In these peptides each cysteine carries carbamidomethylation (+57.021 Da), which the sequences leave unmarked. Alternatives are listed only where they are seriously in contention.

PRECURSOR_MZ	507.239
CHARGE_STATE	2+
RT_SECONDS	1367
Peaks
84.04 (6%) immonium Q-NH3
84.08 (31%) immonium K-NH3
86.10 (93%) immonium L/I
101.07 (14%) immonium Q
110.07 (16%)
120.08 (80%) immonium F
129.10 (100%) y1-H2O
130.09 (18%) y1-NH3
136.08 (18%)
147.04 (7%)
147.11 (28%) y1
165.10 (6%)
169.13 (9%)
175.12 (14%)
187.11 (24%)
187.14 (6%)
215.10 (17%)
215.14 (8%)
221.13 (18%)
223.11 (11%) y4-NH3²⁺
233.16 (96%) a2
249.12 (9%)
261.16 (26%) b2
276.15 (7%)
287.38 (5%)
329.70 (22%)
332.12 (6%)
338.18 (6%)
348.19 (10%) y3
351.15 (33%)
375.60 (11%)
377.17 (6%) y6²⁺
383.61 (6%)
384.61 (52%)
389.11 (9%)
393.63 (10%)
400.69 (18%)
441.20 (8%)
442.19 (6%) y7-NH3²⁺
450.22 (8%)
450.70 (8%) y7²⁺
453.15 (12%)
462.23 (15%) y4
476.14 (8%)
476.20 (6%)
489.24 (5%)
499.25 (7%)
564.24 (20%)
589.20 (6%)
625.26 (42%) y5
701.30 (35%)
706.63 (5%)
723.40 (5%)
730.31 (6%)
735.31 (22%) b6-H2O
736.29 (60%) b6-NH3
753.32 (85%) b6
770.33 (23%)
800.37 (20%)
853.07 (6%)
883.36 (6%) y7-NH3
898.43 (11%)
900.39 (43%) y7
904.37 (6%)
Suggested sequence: LFQM[+31.9898]NSNK 90%
Molecular formula: C42H68N12O15S | Intensity explained: 60% | Bond coverage: 7 of 7 | Taxon: Prevotella intermedia

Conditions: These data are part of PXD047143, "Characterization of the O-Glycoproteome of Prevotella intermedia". Species: Prevotella intermedia ATCC 25611 = DSM 20706. Recorded for this sample: strain: ATCC 25611. Enzymatic digestion was performed using trypsin. The instrument was Orbitrap Fusion Lumos.